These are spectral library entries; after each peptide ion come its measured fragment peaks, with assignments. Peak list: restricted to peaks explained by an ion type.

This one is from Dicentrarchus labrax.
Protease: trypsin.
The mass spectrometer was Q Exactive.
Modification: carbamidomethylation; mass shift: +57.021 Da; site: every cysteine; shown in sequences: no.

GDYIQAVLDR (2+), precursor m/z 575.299
(84.04 26.1) Imm-Q-17
(86.10 100.0) Imm-L/I
(88.04 16.2) Imm-D
(101.07 14.5) Imm-Q
(136.08 57.8) Imm-Y
(158.09 9.3) y1-17
(175.12 67.6) y1
(290.15 19.4) y2
(336.12 10.8) b3
(342.19 8.1) y6-18^2
(403.23 31.0) y3
(502.30 33.5) y4
(573.34 55.4) y5
(684.36 13.4) y6-17
(701.39 40.0) y6
Match confidence: 99%

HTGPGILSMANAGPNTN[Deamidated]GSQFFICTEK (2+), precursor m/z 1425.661
(239.11 14.6) b2
(377.20 22.5) y3
(519.22 12.0) y4-18
(535.30 15.6) a6
(537.23 98.9) y4
(545.28 12.8) b6-18
(563.29 14.2) b6
(650.32 35.7) y5
(658.37 16.6) b7-18
(676.38 22.9) b7
(797.38 34.0) y6
(876.44 15.4) b9-18
(894.45 17.4) b9
(944.45 18.2) y7
(965.49 25.2) b10
(1061.52 10.4) b11-18
(1079.53 22.1) b11
(1132.55 10.3) b12-18
(1150.57 50.8) b12
(1159.55 10.6) y9
(1189.58 10.2) b13-18
(1207.59 41.5) b13
(1216.57 100.0) y10
(1331.59 24.3) y11
(1432.65 11.8) y12
(1502.71 10.2) b16-17
(1519.73 13.0) b16
(1634.75 51.1) b17
(1643.73 22.3) y14
(1700.76 41.1) y15
(1771.80 18.5) y16
(1885.84 12.9) y17
(1886.84 17.1) y17+i
(1956.88 14.7) y18
(2201.01 10.4) b22
(2314.10 17.1) b23
Match confidence: 99%